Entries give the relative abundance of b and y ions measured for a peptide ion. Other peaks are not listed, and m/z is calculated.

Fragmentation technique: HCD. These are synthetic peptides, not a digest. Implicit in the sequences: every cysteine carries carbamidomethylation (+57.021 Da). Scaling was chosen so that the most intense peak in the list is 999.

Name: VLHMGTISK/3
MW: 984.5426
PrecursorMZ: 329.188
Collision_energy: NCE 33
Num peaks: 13
147.113 579 y1+
234.145 999 y2+
347.229 180 y3+
350.219 260 b3+
387.202 549 y7++
443.744 20 y8++
448.277 60 y4+
481.259 20 b4+
505.298 300 y5+
538.281 40 b5+
636.339 569 y6+
639.328 30 b6+
773.397 60 y7+

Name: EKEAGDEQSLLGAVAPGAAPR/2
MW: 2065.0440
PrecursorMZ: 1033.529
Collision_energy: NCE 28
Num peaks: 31
258.145 80 b2+
272.172 210 y2+
343.209 140 y3+
387.187 180 b3+
458.225 50 b4+
568.320 999 y6+
630.273 160 b6+
639.357 689 y7+
738.426 320 y8+
759.316 80 b7+
809.463 210 y9+
866.484 879 y10+
887.374 80 b8+
969.008 170 y20++
974.406 90 b9+
979.568 470 y11+
1087.490 100 b10+
1092.652 210 y12+
1179.684 360 y13+
1200.574 190 b11+
1257.596 40 b12+
1307.743 240 y14+
1328.633 110 b13+
1427.701 240 b14+
1436.786 280 y15+
1498.738 340 b15+
1551.812 110 y16+
1608.834 210 y17+
1679.871 140 y18+
1723.850 40 b18+
1808.914 110 y19+

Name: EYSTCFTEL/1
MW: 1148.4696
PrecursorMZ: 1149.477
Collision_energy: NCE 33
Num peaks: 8
261.145 261 y2+
293.113 999 b2+
362.192 348 y3+
380.145 521 b3+
481.193 282 b4+
641.224 239 b5+
669.291 130 y5+
788.292 152 b6+

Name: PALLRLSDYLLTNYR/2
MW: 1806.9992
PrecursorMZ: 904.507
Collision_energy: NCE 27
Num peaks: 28
169.097 50 b2+
175.119 120 y1+
282.181 50 b3+
338.182 30 y2+
395.265 20 b4+
452.225 20 y3+
551.366 70 b5+
553.273 20 y4+
571.832 20 b10++
664.450 20 b6+
666.357 20 y5+
707.378 20 y11++
735.919 20 b13++
751.482 20 b7+
779.441 20 y6+
817.451 20 b14++
855.981 20 y14++
866.509 999 b8+
942.504 889 y7+
1029.573 20 b9+
1057.531 30 y8+
1142.657 30 b10+
1144.563 50 y9+
1255.741 60 b11+
1257.647 70 y10+
1356.789 20 b12+
1470.832 30 b13+
1633.895 20 b14+

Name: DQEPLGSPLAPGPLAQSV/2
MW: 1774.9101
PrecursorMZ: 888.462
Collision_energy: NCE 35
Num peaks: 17
118.086 60 y1+
205.118 90 y2+
244.093 290 b2+
333.177 70 y3+
373.135 170 b3+
404.214 20 y4+
583.272 50 b5+
614.351 150 y6+
640.294 70 b6+
671.372 50 y7+
727.326 220 b7+
768.425 999 y8+
839.462 190 y9+
937.463 30 b9+
1008.500 100 b10+
1049.599 100 y11+
1162.574 20 b12+

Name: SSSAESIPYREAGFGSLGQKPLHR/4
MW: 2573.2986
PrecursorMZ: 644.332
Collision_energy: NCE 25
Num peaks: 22
175.071 220 b2+
175.119 30 y1+
262.103 30 b3+
333.140 40 b4+
418.248 10 y7++
462.183 50 b5+
522.315 70 y4+
546.817 20 y10++
549.215 20 b6+
605.992 30 y16+++
638.343 999 y17+++
648.862 50 y12++
662.299 20 b7+
676.038 170 y18+++
684.381 20 y13++
705.048 649 y19+++
748.062 759 y20+++
771.741 539 y21+++
800.752 909 y22+++
829.763 60 y23+++
835.490 30 y7+
957.011 50 y17++

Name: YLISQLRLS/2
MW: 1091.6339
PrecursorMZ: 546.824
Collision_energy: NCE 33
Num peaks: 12
106.050 170 y1+
219.134 20 y2+
277.155 709 b2+
375.235 70 y3+
390.239 50 b3+
408.751 40 y7++
488.319 120 y4+
616.378 150 y5+
703.410 939 y6+
816.494 999 y7+
874.515 60 b7+
929.578 110 y8+

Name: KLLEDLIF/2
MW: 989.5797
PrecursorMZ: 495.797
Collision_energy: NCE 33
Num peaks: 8
166.086 999 y1+
242.186 30 b2+
279.170 70 y2+
355.270 90 b3+
484.313 90 b4+
599.340 350 b5+
712.424 589 b6+
825.508 150 b7+

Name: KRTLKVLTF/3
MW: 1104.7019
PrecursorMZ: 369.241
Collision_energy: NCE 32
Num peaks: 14
166.086 999 y1+
250.171 10 b4++
267.134 170 y2+
285.203 20 b2+
314.219 130 b5++
363.753 150 b6++
386.251 20 b3+
420.295 100 b7++
470.819 50 b8++
499.335 260 b4+
607.381 20 y5+
627.430 210 b5+
726.498 100 b6+
839.583 10 b7+

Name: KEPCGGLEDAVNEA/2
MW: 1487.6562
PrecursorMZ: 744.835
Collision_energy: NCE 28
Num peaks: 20
219.098 180 y2+
258.145 90 b2+
333.140 589 y3+
432.209 70 y4+
493.716 240 b9++
503.246 20 y5+
515.228 230 b4+
529.235 470 b10++
572.250 90 b5+
578.769 210 b11++
629.271 70 b6+
635.790 240 b12++
700.312 490 b13++
742.355 170 b7+
871.398 230 b8+
986.425 290 b9+
1057.462 879 b10+
1156.530 999 b11+
1231.526 90 y12+
1270.573 220 b12+